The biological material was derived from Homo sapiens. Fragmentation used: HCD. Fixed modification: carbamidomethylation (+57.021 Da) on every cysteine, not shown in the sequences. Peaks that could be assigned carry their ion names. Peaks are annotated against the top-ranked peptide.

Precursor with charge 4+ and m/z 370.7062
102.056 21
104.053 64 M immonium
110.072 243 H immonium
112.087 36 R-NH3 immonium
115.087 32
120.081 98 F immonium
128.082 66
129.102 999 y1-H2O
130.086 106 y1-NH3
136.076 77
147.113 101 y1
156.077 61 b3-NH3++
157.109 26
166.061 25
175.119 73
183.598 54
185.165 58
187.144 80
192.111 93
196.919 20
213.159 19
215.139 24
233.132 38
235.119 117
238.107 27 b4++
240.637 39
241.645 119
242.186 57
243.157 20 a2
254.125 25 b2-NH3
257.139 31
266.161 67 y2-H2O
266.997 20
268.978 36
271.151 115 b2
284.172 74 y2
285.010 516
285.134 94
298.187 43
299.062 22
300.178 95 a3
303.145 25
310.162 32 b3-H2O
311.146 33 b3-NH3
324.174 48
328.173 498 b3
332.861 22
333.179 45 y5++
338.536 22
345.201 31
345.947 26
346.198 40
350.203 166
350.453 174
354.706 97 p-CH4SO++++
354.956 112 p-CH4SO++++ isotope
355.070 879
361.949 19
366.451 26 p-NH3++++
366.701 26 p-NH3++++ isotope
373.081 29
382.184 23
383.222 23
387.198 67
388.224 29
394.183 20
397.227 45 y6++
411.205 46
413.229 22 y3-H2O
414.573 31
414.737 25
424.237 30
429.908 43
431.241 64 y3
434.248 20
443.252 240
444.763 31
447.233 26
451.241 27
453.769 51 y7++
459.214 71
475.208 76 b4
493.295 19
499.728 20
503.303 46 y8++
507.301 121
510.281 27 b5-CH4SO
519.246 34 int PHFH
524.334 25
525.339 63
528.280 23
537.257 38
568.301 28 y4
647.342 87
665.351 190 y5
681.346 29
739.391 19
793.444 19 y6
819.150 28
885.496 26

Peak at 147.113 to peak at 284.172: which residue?
Delta = 137.059; match: histidine (H) (residue mass 137.059).

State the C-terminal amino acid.
Lysine, K.

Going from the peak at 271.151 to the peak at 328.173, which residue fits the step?
That is a gap of 57.022, so it matches glycine (G) (residue mass 57.021).

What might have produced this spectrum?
{"RNGM[+15.9949]VLKPHFHK": "99%"}

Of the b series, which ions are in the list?
b2, b3 and b4.

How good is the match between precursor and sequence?
The theoretical value, m/z 370.7055, yields a relative error of +1.9 ppm.

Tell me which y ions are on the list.
y1, y2, y3, y4, y5, y6, y7 and y8.